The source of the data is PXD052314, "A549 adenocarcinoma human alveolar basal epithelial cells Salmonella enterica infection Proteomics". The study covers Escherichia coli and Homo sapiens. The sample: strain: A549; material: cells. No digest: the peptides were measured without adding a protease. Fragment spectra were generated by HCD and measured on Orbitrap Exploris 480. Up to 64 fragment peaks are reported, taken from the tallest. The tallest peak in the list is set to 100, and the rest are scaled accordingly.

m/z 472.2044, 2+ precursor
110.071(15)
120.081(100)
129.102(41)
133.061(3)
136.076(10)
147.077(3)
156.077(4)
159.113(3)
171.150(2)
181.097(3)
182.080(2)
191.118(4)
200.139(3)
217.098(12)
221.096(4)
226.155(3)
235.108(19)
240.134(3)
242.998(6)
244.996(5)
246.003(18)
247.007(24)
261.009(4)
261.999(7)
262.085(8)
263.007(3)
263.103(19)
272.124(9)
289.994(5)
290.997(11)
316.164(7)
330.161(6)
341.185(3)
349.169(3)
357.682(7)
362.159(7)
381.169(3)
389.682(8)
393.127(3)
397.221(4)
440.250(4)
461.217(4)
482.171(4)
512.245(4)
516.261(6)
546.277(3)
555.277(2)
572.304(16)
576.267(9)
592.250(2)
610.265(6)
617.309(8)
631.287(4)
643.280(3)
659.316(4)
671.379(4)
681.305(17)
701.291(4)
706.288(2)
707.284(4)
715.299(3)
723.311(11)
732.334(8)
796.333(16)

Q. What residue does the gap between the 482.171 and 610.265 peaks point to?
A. Peak-to-peak difference 128.094; matches lysine (K), residue mass 128.095.

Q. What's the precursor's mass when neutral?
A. Neutral mass: 942.394 Da; formula: (m/z − 1.00728) × 2.

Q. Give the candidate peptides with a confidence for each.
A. FDAKNM(+15.99)MA (almost certain, 99%)

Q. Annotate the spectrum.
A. {"120.081": "imm(F)", "221.096": "y2", "235.108": "a2", "263.103": "b2", "362.159": "b6^2", "393.127": "internal-NM(+15.99)M", "461.217": "internal-AKNM(+15.99)", "482.171": "y4", "576.267": "b5", "610.265": "y5", "617.309": "y6-CH4SO", "659.316": "b6-CH4SO", "681.305": "y6", "706.288": "b6-NH3", "723.311": "b6", "732.334": "y7-CH4SO", "796.333": "y7"}